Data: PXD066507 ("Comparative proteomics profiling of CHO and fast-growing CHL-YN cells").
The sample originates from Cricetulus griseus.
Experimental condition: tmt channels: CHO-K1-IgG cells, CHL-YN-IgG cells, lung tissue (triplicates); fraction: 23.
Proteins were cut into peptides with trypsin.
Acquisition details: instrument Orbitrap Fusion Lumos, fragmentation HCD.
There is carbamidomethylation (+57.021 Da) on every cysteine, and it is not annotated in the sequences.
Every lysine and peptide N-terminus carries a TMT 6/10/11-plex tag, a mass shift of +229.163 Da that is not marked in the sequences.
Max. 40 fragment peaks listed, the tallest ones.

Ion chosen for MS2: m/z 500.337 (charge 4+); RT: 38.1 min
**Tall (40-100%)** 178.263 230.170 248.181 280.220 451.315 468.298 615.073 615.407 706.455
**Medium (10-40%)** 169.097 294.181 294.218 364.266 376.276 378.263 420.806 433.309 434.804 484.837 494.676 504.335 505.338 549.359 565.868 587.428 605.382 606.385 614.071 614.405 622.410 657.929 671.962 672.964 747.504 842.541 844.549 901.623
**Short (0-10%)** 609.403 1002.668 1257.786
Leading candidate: KPALQTPAKK, near certain, 99%
Formula: C81[13C]16H168N18[15N]4O21
Theoretical neutral mass: 1997.3173 Da
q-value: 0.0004
Stretches of unproven order: P7-K9
Annotated peaks:
230.170: whole tag
294.218: b1^2
376.276: y1
378.263: b3^2
434.804: b4^2
451.315: y4^2
549.359: b6^2
565.868: y6^2
587.428: b1
622.410: y7^2
657.929: y8^2
706.455: y9^2
901.623: y4
1002.668: y5